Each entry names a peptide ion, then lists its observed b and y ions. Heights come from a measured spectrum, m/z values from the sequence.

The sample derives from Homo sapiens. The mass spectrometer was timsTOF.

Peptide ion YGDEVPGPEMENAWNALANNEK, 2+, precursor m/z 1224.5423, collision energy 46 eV
564.230	79	b5+
661.283	45	b6+
718.304	79	b7+
759.400	83	y7+
944.400	100	b9+

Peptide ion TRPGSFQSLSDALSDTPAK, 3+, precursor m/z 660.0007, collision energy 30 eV
258.156	55	b2+
315.203	39	y3+
416.250	60	y4+
431.214	67	b8++
487.756	56	b9++
499.262	29	b5+
531.272	70	b10++
531.277	16	y5+
588.786	42	b11++
602.806	40	y12++
618.309	43	y6+
624.304	94	b12++
646.331	31	b6+
680.846	34	b13++
724.362	29	b14++
731.393	65	y7+
774.389	23	b7+
802.430	34	y8+
832.400	22	b16++
860.923	53	y17++
861.421	64	b8+
916.445	50	b18++
917.457	29	y9+
974.505	29	b9+
1004.490	100	y10+
1061.537	13	b10+
1117.573	34	y11+
1176.564	43	b11+
1204.606	16	y12+
1247.601	19	b12+

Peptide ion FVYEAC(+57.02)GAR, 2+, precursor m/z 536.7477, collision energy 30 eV
246.156	26	y2+
247.144	31	b2+
303.178	32	y3+
410.207	24	b3+
463.208	23	y4+
534.245	41	y5+
610.287	25	b5+
663.288	100	y6+
826.351	73	y7+
827.339	34	b7+
925.420	37	y8+

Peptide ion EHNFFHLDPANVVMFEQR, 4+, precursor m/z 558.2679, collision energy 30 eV
267.109	49	b2+
303.178	75	y2+
381.152	53	b3+
406.677	28	b6++
432.220	16	y3+
520.733	59	b8++
579.289	89	y4+
604.778	30	b10++
661.799	57	b11++
675.289	53	b5+
710.329	84	y5+
711.333	100	b12++
809.397	39	y6+
908.466	38	y7+
925.432	52	b7+
925.456	26	y15++
1040.458	31	b8+
1208.548	24	b10+